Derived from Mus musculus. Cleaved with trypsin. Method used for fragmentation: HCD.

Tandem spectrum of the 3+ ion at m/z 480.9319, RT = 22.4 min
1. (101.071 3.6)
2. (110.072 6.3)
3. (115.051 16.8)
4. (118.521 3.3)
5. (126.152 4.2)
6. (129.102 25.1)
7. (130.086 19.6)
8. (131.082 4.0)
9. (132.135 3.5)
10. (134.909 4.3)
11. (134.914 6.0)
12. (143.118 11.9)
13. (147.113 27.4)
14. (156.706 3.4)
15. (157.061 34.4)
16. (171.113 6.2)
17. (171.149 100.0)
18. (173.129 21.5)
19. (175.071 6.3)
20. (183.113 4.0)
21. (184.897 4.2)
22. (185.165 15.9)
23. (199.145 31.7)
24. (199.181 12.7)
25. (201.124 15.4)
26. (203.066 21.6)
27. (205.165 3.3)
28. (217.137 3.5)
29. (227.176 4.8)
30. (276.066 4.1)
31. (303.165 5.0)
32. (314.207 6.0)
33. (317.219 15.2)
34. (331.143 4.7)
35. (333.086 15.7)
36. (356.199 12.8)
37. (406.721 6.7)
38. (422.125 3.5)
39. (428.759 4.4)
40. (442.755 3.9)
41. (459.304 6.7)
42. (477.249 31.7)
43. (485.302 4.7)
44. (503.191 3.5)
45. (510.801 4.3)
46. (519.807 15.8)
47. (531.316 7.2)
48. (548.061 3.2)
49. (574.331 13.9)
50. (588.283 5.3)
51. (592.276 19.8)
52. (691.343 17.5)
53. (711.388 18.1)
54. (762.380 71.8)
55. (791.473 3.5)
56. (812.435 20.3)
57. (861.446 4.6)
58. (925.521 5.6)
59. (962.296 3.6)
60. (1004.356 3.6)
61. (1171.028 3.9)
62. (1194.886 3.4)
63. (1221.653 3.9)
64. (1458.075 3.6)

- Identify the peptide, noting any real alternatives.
  #1 SDSILLTHDGRVK - 0.99

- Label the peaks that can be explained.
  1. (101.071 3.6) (none)
2. (110.072 6.3) (immonium H)
3. (115.051 16.8) (none)
4. (118.521 3.3) (none)
5. (126.152 4.2) (none)
6. (129.102 25.1) (y_1-H2O)
7. (130.086 19.6) (y_1-NH3)
8. (131.082 4.0) (none)
9. (132.135 3.5) (none)
10. (134.909 4.3) (none)
11. (134.914 6.0) (none)
12. (143.118 11.9) (none)
13. (147.113 27.4) (y_1)
14. (156.706 3.4) (none)
15. (157.061 34.4) (none)
16. (171.113 6.2) (none)
17. (171.149 100.0) (none)
18. (173.129 21.5) (none)
19. (175.071 6.3) (a_2)
20. (183.113 4.0) (none)
21. (184.897 4.2) (none)
22. (185.165 15.9) (none)
23. (199.145 31.7) (none)
24. (199.181 12.7) (none)
25. (201.124 15.4) (none)
26. (203.066 21.6) (b_2)
27. (205.165 3.3) (none)
28. (217.137 3.5) (none)
29. (227.176 4.8) (none)
30. (276.066 4.1) (none)
31. (303.165 5.0) (none)
32. (314.207 6.0) (internal SIL)
33. (317.219 15.2) (none)
34. (331.143 4.7) (none)
35. (333.086 15.7) (none)
36. (356.199 12.8) (y_6(2+))
37. (406.721 6.7) (y_7(2+))
38. (422.125 3.5) (none)
39. (428.759 4.4) (none)
40. (442.755 3.9) (none)
41. (459.304 6.7) (y_4)
42. (477.249 31.7) (none)
43. (485.302 4.7) (none)
44. (503.191 3.5) (none)
45. (510.801 4.3) (y_9-H2O(2+))
46. (519.807 15.8) (y_9(2+))
47. (531.316 7.2) (none)
48. (548.061 3.2) (none)
49. (574.331 13.9) (y_5)
50. (588.283 5.3) (none)
51. (592.276 19.8) (none)
52. (691.343 17.5) (none)
53. (711.388 18.1) (y_6)
54. (762.380 71.8) (none)
55. (791.473 3.5) (none)
56. (812.435 20.3) (y_7)
57. (861.446 4.6) (none)
58. (925.521 5.6) (y_8)
59. (962.296 3.6) (none)
60. (1004.356 3.6) (none)
61. (1171.028 3.9) (none)
62. (1194.886 3.4) (none)
63. (1221.653 3.9) (none)
64. (1458.075 3.6) (none)
Likely also present: VVAVDC(cam)GIK [z=2] - b_2 199.145, y_3 317.219, y_4 477.249, y_5 592.276, y_6 691.343, y_7 762.380, y_8 861.446